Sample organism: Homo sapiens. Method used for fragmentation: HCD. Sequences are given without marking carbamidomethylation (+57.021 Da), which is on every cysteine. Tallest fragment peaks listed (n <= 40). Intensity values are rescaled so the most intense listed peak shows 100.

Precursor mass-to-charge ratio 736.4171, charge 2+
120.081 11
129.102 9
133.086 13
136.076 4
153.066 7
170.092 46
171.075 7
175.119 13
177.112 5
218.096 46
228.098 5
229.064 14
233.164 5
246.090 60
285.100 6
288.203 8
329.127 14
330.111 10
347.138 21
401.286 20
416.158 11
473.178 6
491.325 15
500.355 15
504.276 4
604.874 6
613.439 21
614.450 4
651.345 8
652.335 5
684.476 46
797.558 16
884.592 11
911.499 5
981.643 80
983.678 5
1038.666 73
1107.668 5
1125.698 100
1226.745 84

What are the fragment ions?
175.12 is y1, 288.20 is y2, 401.29 is y3, 500.36 is y4, 613.44 is y5, 684.48 is y6, 797.56 is y7, 884.59 is y8, 981.64 is y9, 491.33 is y9++, 1038.67 is y10, 1125.70 is y11, 1226.75 is y12, 246.09 is b2, 347.14 is b3, 604.87 is y12-H2O++, 229.06 is b2-NH3, 329.13 is b3-H2O, 330.11 is b3-NH3, 416.16 is b4-H2O, 473.18 is b5-H2O, 218.10 is a2

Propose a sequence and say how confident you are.
NMTSGPSLALVLLR
ID confidence: very high

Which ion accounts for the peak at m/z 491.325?
At m/z 491.325: y9++, corresponding to the last 9 residues (PSLALVLLR), charge 2+.

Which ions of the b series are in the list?
b2 and b3.

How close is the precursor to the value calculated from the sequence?
Against the calculated m/z of 736.4187, the error is -2.2 ppm.